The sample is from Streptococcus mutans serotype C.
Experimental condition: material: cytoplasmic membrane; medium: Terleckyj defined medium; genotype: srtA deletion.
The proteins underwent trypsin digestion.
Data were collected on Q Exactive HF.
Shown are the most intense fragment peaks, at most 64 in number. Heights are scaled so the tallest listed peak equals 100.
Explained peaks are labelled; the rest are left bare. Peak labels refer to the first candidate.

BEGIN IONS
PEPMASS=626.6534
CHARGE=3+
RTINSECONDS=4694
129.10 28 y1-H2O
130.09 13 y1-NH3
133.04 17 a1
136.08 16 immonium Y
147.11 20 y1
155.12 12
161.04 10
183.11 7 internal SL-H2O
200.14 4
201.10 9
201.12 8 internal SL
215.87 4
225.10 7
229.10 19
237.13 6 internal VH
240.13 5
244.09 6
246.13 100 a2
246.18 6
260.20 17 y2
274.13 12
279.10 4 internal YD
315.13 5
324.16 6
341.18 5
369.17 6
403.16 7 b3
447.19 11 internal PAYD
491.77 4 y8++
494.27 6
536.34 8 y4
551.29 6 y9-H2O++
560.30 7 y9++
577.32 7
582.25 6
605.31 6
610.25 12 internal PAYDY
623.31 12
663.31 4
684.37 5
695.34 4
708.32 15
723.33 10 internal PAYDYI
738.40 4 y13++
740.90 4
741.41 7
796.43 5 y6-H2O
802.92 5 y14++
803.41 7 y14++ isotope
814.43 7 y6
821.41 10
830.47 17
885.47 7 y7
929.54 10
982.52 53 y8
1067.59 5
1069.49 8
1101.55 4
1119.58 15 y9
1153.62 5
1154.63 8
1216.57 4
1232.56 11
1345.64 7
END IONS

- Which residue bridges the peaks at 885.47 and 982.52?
  The two peaks differ by 97.05; this matches proline (P), residue mass 97.05.

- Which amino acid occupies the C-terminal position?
  Lysine, written K.

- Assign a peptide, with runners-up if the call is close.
  C(cam)LEGSLVHPAYDYILK
Assignment confidence: almost certain

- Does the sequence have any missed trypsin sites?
  None.

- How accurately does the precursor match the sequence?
  theoretical_mz=626.6537; error=-0.5 ppm.